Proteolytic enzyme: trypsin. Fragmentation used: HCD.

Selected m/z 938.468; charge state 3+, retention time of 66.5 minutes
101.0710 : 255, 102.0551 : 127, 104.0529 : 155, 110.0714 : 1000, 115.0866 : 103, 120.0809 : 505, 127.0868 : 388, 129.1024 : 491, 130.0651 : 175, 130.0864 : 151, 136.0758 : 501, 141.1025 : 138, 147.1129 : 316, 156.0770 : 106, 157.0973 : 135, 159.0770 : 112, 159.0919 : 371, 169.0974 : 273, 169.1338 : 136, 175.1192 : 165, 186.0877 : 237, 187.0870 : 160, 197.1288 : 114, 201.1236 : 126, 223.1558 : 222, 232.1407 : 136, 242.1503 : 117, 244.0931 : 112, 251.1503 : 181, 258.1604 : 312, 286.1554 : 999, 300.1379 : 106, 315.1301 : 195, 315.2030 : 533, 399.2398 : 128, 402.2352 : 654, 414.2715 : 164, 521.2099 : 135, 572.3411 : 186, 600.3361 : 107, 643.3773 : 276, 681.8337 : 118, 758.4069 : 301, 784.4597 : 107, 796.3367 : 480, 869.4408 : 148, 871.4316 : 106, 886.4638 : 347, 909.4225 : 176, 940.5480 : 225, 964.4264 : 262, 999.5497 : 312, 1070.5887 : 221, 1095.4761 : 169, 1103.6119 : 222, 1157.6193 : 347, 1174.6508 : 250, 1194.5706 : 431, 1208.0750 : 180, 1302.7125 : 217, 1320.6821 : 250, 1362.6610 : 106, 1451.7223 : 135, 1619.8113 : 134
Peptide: VWLPGNHDFQPAMYSALQDAGISPAK (99%)
Mods: none
Chemical formula: C128H189N33O37S
Calculated monoisotopic mass: 2812.3643 Da
Explained intensity: 70%
Neutral mass: 2812.382 Da
Residues whose order the peaks leave open: V1-W2, P4-Q10, P11-A12, P24-A25
Peaks accounted for:
110.0714  imm. H
286.1554  b2+
402.2352  y4+
315.2030  y3+
120.0809  imm. F
136.0758  imm. Y
129.1024  y1-H2O+
1194.5706  b10+
159.0919  imm. W
1157.6193  y12+
886.4638  y9+
147.1129  y1+
999.5497  y10+
258.1604  y5++
758.4069  y8+
643.3773  y7+
169.0974  internal PA
101.0710  imm. Q
1320.6821  y13+
1070.5887  y11+
315.1301  internal QDA
572.3411  y6+
1208.0750  y23++
104.0529  imm. M
130.0864  y1-NH3+
869.4408  y9-NH3+
141.1025  internal PA-CO
521.2099  internal PGNHD
1451.7223  y14+
1619.8113  y16+
399.2398  b3+
201.1236  y2-NH3+
681.8337  b12++
242.1503  internal LQ
244.0931  internal QD
159.0770  internal SA
1362.6610  b12+
300.1379  internal PAM